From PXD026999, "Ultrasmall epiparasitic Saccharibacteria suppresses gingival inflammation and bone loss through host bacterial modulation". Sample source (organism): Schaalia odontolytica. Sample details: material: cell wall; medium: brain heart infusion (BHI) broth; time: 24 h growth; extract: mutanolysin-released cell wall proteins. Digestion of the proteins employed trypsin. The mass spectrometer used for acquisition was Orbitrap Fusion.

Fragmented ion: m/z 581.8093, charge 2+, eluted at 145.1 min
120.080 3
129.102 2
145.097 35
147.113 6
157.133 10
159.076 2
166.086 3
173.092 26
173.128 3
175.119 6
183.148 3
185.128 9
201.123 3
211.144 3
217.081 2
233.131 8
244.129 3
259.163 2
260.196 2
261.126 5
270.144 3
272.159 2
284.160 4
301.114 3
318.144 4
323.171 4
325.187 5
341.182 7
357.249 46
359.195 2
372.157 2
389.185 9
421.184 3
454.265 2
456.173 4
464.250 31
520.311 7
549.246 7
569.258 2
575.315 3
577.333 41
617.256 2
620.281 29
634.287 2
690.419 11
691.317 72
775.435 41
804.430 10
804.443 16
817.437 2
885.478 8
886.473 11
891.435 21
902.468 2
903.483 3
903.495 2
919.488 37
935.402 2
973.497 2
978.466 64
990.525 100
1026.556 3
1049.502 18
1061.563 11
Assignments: 147.11 -> y1; 260.20 -> y2; 357.25 -> y3; 520.31 -> y4; 577.33 -> y5; 690.42 -> y6; 919.49 -> y8; 990.53 -> y9; 1061.56 -> y10; 173.09 -> b2; 244.13 -> b3; 129.10 -> y1-H2O; 902.47 -> y8-NH3; 973.50 -> y9-NH3; 456.17 -> b5-NH3; 569.26 -> b6-NH3; 145.10 -> a2; 183.15 -> internal PL-CO; 211.14 -> internal PL; 301.11 -> internal ADN; 318.14 -> internal GYP
Interpretation: TAADNIGYPLK
Estimated confidence: 0.99
Modified residues: none
Share of listed intensity explained: 44%